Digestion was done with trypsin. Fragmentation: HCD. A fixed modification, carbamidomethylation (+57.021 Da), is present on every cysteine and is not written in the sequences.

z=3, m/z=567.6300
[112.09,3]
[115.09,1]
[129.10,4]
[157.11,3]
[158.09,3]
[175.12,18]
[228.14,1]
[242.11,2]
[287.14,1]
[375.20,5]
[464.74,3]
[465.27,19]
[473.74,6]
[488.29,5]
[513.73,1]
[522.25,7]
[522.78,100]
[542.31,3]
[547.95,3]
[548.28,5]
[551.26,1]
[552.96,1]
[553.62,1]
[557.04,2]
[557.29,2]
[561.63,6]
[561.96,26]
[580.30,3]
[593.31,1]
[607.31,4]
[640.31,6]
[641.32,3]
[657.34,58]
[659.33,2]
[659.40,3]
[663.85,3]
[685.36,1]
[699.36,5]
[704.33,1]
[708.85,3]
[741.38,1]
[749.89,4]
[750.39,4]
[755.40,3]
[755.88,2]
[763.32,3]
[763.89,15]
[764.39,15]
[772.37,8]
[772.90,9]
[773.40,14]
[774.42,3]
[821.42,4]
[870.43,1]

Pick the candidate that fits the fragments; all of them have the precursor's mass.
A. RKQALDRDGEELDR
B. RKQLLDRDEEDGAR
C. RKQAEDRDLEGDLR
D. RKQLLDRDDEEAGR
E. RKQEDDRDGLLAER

RKQEDDRDGLLAER, option E.

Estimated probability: 99%
Peak labels:
R-NH3 immonium	112.09
y1-H2O	157.11
y1-NH3	158.09
y1	175.12
y2-NH3	287.14
y3	375.20
b7++	464.74
y8++	465.27
y4	488.29
b8++	522.25
y9++	522.78
b4	542.31
precursor-H2O+++	561.63
precursor-NH3+++	561.96
y10++	580.30
b10++	607.31
b5-NH3	640.31
b5	657.34
b11++	663.85
y12++	708.85
b13++	763.89
b13++ M+1	764.39
b6	772.37
y13++	772.90
y13++ M+1	773.40